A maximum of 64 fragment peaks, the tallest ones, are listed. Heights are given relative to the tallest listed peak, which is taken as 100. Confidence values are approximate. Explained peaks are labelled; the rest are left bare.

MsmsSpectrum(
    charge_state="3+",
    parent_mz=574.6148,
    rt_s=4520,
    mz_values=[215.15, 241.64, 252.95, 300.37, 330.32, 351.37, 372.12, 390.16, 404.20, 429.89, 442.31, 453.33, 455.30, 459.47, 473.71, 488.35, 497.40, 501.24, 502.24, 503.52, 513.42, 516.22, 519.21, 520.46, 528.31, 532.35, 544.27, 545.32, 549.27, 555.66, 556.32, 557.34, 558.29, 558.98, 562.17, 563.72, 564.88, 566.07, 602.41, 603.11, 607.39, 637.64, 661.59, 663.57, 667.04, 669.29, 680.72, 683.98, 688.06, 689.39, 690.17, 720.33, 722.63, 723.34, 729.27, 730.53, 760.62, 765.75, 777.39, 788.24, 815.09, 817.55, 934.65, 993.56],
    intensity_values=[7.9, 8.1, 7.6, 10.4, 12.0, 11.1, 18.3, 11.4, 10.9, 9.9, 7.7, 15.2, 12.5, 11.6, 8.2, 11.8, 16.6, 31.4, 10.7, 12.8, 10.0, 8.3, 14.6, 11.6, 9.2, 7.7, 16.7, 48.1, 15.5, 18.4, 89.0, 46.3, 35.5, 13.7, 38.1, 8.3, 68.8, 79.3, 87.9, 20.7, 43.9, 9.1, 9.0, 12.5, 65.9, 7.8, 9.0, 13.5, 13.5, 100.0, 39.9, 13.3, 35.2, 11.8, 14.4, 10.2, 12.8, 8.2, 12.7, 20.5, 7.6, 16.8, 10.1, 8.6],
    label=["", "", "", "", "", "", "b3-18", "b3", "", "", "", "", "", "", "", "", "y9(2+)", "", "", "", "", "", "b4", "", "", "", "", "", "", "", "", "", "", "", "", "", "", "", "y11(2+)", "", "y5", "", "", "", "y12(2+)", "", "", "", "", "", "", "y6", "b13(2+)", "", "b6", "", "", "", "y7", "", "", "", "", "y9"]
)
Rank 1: EFIQ(+0.98)PISEGIEEAMK (99%)
Chemical formula: C76H120N16O27S
Error: -0.2 ppm
Protein: Elongation factor G (fusA, A0A1M5ZRX4)
Taxon: Butyrivibrio fibrisolvens
Observed mass: 1720.823 Da
Stretches of unproven order: E1-I3, P5-I6, S7-E8, E11-A13, M14-K15

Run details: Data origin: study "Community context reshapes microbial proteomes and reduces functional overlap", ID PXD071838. Proteins were proteolysed with trypsin. Fragmentation mode: CID. The fragment scans are low resolution (about ±0.5 m/z).